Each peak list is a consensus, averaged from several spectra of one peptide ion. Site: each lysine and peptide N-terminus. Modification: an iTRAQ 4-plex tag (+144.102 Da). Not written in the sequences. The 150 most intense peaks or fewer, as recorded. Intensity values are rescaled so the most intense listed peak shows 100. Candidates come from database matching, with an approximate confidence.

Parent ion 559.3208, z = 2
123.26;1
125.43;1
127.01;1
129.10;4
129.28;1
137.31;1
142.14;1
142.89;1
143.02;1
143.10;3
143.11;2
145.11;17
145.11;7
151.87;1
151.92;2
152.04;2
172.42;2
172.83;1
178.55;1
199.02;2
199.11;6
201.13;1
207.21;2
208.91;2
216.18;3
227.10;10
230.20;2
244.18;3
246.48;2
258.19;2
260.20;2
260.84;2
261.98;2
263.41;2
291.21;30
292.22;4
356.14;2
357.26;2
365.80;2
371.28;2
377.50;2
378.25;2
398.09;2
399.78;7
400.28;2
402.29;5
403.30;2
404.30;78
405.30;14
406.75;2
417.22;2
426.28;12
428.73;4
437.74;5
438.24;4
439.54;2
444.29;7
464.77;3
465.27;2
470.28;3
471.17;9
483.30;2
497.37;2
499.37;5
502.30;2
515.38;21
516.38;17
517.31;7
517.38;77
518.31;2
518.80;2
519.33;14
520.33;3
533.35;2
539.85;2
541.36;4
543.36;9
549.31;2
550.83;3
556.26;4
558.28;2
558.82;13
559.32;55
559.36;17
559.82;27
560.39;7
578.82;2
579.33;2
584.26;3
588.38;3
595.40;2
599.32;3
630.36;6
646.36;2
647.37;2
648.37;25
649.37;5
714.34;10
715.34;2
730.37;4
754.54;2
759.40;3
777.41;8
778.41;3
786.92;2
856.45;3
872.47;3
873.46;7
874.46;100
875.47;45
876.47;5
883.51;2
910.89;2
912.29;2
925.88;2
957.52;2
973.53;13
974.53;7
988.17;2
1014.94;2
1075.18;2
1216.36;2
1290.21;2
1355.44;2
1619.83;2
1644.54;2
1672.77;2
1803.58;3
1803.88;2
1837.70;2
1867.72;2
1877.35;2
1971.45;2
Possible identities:
1. VPEEDLK (99%)
Molecular formula: C44[13C]6H84N10[15N]2O16 | Cleavages seen: 6 of 6
Fragment ions:
145.11 → cleaved tag
199.11 → int. PE-CO
216.18 → a(1)
227.10 → int. PE
244.18 → b(1)
291.21 → y(1)
292.22 → y(1) iso1
356.14 → int. PEE
404.30 → y(2)
405.30 → y(2) iso1
428.73 → y(6)-H2O^2
437.74 → y(6)^2
438.24 → y(6)^2 iso1
470.28 → b(3)
471.17 → int. PEED
502.30 → y(3)-NH3
519.33 → y(3)
520.33 → y(3) iso1
559.32 → precursor^2
559.82 → precursor^2 iso1
584.26 → int. PEEDL
599.32 → b(4)
630.36 → y(4)-H2O
648.37 → y(4)
649.37 → y(4) iso1
714.34 → b(5)
715.34 → b(5) iso1
759.40 → y(5)-H2O
777.41 → y(5)
778.41 → y(5) iso1
856.45 → y(6)-H2O
874.46 → y(6)
875.47 → y(6) iso1
876.47 → y(6) iso2

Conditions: organism=Plasmodium falciparum. The peptide ions were fragmented by HCD.